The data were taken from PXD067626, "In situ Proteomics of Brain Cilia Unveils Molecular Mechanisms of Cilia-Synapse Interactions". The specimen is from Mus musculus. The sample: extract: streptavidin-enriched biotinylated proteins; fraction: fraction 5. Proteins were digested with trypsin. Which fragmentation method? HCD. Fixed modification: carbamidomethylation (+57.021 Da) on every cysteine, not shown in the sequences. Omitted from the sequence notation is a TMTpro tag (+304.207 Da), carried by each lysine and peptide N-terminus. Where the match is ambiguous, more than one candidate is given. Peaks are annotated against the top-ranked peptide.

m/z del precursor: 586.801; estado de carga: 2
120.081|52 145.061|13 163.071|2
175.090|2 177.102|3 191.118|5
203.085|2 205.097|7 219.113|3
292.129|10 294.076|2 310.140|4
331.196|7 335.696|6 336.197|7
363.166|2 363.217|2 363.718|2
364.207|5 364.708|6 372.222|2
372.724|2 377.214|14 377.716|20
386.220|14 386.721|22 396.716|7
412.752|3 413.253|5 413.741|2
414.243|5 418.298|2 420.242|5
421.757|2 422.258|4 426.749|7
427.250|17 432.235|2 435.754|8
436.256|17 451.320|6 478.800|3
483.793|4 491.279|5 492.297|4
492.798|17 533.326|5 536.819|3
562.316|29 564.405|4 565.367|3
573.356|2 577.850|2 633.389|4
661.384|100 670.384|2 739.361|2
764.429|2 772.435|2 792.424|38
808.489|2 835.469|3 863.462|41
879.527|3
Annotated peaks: {"661.384": "b4+", "120.081": "Imm-F", "863.462": "b6+", "792.424": "b5+", "562.316": "b3+", "145.061": "y2-H2O+", "292.129": "y3-H2O+", "205.097": "FG internal", "191.118": "AF-CO internal", "420.242": "b1+", "491.279": "b2+", "310.140": "y3+", "633.389": "a4+", "219.113": "AF internal", "835.469": "a6+", "177.102": "FG-CO internal", "203.085": "MA internal", "163.071": "y2+", "175.090": "MA-CO internal", "764.429": "a5+", "363.166": "y4-H2O+"}
Proposed peptides:
  DAAVMAFGS (0.99)
Calculated mass: 1171.5868 Da; Matched intensity: 57%; Bonds covered: 7 of 8; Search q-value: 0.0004; Protein: Importin subunit beta-1 (Kpnb1, P70168); Taxon: Mus musculus; Neutral mass: 1171.587 Da; Peptide ends: one end was not made by the enzyme; Order not fixed by the main ion series: G8-S9